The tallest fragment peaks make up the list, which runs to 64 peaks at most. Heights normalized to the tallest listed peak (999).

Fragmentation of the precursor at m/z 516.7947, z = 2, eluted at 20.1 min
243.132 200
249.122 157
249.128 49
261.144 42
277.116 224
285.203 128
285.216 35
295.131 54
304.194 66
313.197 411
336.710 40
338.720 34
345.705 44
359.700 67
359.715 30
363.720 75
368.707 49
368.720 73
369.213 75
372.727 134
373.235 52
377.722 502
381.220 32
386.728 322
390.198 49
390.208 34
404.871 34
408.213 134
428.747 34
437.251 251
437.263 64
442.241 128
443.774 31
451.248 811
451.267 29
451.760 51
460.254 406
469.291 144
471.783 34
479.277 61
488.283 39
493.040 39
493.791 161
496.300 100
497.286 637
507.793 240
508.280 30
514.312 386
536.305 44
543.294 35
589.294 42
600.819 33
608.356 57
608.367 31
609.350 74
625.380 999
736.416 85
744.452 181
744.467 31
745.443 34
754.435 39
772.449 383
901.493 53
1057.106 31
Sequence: RGVPSKFEL (confidence 99%)
Theoretical neutral mass: 1031.5764 Da
Backbone bonds with an ion: 5 of 8
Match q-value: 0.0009
From protein: HEAT repeat-containing protein 1 (Heatr1, G3X9B1)
Position in protein: 946-954
Neutral mass: 1031.575 Da
Residues the ladder does not order: R1-V3, P4-S5
Ions assigned:
ion	m/z
y2	261.144
y3	408.213
y4	536.305
b3	313.197
b5	497.286
b6	625.380
b7	772.449
b7(2+)	386.728
b8	901.493
b8(2+)	451.248
y2-18	243.132
y3-18	390.198
b5-18	479.277
b6-17	608.356
b7-18	754.435
b7-18(2+)	377.722
b8-18(2+)	442.241
a3	285.203
a5	469.291
a7	744.452
prec-18(2+)	507.793
prec-17(2+)	508.280
int(FE-28)	249.122
int(FE)	277.116
int(PSKF)	460.254
int(PSKFE)	589.294

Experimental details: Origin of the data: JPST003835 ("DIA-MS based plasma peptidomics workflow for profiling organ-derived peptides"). Organism of origin: Mus musculus. Recorded for this sample: material: plasma; extract: endogenous peptide extract. Digestion protocol: none (no protease). Analysis was carried out on timsTOF HT.